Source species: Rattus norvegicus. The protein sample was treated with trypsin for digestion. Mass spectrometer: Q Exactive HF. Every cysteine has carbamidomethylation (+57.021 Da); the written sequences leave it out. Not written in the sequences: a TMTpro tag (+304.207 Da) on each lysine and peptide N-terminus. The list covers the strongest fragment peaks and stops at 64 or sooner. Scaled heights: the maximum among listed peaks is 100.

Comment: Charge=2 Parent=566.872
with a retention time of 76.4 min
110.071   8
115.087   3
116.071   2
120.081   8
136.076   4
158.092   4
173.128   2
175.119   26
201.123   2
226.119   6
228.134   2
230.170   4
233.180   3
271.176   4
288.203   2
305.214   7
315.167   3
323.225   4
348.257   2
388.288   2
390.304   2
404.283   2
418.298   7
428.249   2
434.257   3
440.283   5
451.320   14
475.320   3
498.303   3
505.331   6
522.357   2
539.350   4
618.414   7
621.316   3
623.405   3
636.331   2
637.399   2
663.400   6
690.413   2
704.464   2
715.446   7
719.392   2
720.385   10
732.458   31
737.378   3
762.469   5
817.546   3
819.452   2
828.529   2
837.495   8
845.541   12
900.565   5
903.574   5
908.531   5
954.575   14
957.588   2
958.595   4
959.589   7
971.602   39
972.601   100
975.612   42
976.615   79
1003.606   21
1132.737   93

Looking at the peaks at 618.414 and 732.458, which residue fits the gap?
That is a gap of 114.044, so it matches asparagine (N) (residue mass 114.043).

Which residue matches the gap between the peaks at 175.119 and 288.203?
The gap comes to 113.084. The residue that fits is leucine or isoleucine (L/I), residue mass 113.084.

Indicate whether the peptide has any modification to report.
No reportable modification.

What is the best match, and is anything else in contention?
LSLNILR
Conf.: 0.99

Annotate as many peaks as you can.
1132.74 = precursor, 732.46 = b4, 175.12 = y1, 845.54 = b5, 618.41 = b3, 715.45 = y6, 418.30 = b1, 305.21 = whole tag, 505.33 = b2, 271.18 = y2-NH3, 158.09 = y1-NH3, 498.30 = y4-NH3, 817.55 = a5, 390.30 = a1, 288.20 = y2, 704.46 = a4

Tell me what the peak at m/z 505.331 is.
The signal at m/z 505.331 is annotated b2: the first 2 residues (LS), charge 1+.

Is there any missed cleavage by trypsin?
None were missed.